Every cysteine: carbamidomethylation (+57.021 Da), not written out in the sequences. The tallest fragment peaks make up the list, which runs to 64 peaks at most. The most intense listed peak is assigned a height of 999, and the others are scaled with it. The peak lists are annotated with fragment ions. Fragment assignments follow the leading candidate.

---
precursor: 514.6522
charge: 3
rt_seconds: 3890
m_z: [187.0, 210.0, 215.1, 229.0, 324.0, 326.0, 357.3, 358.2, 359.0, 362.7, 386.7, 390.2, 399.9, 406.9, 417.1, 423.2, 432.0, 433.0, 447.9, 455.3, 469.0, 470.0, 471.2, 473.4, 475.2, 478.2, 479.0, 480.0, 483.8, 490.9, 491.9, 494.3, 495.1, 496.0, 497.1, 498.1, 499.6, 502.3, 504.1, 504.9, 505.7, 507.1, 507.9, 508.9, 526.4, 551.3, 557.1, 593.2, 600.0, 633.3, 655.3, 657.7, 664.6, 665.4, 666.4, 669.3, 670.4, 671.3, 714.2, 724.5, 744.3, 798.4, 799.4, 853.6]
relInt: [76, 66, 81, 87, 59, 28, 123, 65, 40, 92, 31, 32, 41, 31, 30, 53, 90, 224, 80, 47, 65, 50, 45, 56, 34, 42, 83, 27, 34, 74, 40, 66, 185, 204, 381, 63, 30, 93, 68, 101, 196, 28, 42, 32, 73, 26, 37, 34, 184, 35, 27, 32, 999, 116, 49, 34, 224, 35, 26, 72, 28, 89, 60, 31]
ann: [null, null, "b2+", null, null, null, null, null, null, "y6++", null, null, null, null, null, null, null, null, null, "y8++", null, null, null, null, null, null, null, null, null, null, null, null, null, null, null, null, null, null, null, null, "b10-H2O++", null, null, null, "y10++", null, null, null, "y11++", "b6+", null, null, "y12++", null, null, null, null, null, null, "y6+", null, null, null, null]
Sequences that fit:
- TLEFAAGKPLLLLR, 45%
- another sequence or form, 55%
Observed mass: 1540.935 Da

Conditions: Enzyme used for proteolysis: trypsin. Frag. method: CID. Fragment tolerance: 0.5 m/z.